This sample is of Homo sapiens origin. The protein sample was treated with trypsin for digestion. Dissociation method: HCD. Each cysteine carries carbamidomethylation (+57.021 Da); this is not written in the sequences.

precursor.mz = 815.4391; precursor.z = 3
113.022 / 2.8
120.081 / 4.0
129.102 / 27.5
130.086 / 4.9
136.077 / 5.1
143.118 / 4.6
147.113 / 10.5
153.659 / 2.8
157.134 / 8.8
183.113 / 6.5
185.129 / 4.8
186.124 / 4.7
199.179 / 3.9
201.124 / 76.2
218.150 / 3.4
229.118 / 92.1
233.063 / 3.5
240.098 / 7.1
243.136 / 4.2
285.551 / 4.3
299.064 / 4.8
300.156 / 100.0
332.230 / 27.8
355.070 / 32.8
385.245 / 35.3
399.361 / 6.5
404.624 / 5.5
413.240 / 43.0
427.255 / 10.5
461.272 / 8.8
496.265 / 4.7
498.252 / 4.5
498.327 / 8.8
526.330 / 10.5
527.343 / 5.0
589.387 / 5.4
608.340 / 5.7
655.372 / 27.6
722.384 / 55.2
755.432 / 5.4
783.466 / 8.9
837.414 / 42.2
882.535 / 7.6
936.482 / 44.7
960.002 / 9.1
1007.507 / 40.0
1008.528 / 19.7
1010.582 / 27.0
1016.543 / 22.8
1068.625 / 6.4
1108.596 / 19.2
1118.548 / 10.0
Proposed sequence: VEAILEKVQGLEQAVDNFEGKK (99%)
Calculated monoisotopic mass: 2443.2959 Da
Share of listed intensity explained: 85%
Cleavages seen: 16 of 21
Protein's organism: Homo sapiens
Measured neutral mass: 2443.295 Da
Assigned peaks:
y1	147.113
y3	332.230
y4	461.272
y5	608.340
y6	722.384
y7	837.414
y8	936.482
y9	1007.507
y17++	960.002
y18++	1016.543
y20++	1108.596
b2	229.118
b3	300.156
b4	413.240
b5	526.330
b6	655.372
b7	783.466
b8	882.535
b9	1010.582
y1-H2O	129.102
y1-NH3	130.086
y10-NH3	1118.548
a2	201.124
a4	385.245
a5	498.327
int. AI-CO	157.134
int. AI	185.129
int. GK	186.124
int. LE	243.136
int. EAIL	427.255
F immonium	120.081